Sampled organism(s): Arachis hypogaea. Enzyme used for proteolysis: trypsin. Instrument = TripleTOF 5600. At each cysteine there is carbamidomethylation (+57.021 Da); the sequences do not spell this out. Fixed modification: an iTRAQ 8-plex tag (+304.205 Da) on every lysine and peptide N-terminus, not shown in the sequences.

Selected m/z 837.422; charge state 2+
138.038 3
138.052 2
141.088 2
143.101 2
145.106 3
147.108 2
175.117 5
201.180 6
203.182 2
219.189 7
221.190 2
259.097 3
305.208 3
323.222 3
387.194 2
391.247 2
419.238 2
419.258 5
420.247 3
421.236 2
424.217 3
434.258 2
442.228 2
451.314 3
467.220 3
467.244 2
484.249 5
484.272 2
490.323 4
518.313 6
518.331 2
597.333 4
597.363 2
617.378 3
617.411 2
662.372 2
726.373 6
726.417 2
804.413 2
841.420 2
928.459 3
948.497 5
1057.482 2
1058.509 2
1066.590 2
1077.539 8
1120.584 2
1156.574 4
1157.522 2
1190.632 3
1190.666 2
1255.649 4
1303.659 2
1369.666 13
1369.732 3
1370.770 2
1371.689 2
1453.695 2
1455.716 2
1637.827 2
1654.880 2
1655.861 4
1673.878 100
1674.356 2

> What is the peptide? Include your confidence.
NVVESDELPPDR
ID confidence: almost certain
Other candidates: none in contention

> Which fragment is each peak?
ion	m/z
y1	175.12
y3	387.19
b1	419.26
y4-NH3	467.22
y4	484.25
a2	490.32
b2	518.33
y5	597.33
y6	726.37
y7	841.42
b6	948.50
y9	1057.48
b7	1077.54
b8	1190.63
precursor	1673.88

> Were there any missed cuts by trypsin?
No, none.

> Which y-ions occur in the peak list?
y1, y3, y4, y5, y6, y7 and y9.

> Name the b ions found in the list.
b1, b2, b6, b7 and b8.